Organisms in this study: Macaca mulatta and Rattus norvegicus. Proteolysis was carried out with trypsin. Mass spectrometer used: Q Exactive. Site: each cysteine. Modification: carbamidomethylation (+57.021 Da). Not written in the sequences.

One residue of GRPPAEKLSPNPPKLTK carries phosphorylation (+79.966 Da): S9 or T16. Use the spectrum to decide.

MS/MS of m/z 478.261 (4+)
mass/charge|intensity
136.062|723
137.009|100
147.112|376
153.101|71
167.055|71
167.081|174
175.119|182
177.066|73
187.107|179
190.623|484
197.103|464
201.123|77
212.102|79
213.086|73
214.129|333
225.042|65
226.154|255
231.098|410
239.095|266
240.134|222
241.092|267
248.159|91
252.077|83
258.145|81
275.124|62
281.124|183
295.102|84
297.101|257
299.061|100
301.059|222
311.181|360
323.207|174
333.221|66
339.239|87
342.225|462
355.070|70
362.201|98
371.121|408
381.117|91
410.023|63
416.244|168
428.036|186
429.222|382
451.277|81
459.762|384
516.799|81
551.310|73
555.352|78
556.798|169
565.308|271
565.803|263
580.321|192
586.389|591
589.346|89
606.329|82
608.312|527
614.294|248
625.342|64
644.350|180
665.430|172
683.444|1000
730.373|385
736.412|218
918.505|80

The modification is located at S9, i.e. GRPPAEKLS(ph)PNPPKLTK. The signal assigned to y6(2+) at 342.225, y5 at 586.389 and y6 at 683.444 is compatible with S9 and not with T16.

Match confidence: 0.99
Marked peaks: 147.112 is y1, 248.159 is y2, 586.389 is y5, 683.444 is y6, 342.225 is y6(2+), 214.129 is b2, 311.181 is b3, 608.312 is b6, 736.412 is b7, 614.294 is b11(2+), 665.430 is y6-18, 333.221 is y6-18(2+), 197.103 is b2-17, 416.244 is b8-18(2+), 918.505 is b9-98, 459.762 is b9-98(2+), 565.308 is b11-98(2+), 580.321 is a6, 212.102 is PN internal, 226.154 is PK internal, 240.134 is EK-18 internal, 258.145 is EK internal, 323.207 is PPK internal, 339.239 is PKL internal